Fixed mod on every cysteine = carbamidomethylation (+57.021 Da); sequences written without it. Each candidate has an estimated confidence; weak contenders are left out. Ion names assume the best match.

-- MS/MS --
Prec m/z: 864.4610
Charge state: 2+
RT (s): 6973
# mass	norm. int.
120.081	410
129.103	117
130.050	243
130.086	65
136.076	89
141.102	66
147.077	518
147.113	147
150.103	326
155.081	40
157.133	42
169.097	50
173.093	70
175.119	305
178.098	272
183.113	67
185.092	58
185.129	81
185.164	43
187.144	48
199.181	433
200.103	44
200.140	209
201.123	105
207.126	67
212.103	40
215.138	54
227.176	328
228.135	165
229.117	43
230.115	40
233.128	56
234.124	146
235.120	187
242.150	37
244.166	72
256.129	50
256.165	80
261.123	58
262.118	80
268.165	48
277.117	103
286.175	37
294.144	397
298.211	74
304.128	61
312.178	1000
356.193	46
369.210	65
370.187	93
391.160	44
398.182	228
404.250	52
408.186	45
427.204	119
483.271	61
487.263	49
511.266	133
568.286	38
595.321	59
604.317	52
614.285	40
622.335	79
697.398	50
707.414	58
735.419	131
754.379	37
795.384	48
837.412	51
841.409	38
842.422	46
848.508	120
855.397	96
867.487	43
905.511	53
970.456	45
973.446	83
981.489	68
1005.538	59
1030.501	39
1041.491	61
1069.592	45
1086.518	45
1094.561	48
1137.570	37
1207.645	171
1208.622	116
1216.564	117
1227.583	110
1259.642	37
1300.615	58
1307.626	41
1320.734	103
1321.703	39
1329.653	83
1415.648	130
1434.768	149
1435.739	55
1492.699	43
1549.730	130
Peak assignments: 147.077 (y1); 199.181 (a2); 120.081 (immonium F); 294.144 (y2); 227.176 (b2); 130.050 (y1-NH3); 1207.645 (b12); 1434.768 (b14); 735.419 (b7); 848.508 (b8); 277.117 (y2-NH3); 1320.734 (b13); 1329.653 (y12); 298.211 (b3); 595.321 (b12-H2O^2+); 707.414 (a7); 905.511 (b9); 604.317 (b12^2+); 268.165 (LAT-H2O internal); 408.186 (y3); 391.160 (y3-NH3); 286.175 (LAT internal)
Candidates, best first: {"LLATQAHLGSTNLNFQ": "99%"}
Modifications: none; Molecular formula: C76H122N22O24; Precursor mass error: +4.2 ppm; Intensity explained: 33%; Bond coverage: 10 of 15; Source protein: Small ribosomal subunit protein uS2 (rps-0, P46769); Organism: Caenorhabditis elegans; Precursor neutral mass: 1726.907 Da; Termini: one end was not made by the enzyme; Stretches of unproven order: Q5-H7, S10-N12

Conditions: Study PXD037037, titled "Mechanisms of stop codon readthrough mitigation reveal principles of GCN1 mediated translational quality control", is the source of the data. The study covers Caenorhabditis elegans and Homo sapiens. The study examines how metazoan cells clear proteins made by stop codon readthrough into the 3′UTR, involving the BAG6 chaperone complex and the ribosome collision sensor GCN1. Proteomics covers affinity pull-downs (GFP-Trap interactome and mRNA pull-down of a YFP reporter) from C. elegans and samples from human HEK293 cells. Proteolytic enzyme: trypsin. The fragmentation method was HCD, and the measurements were made on Q Exactive HF.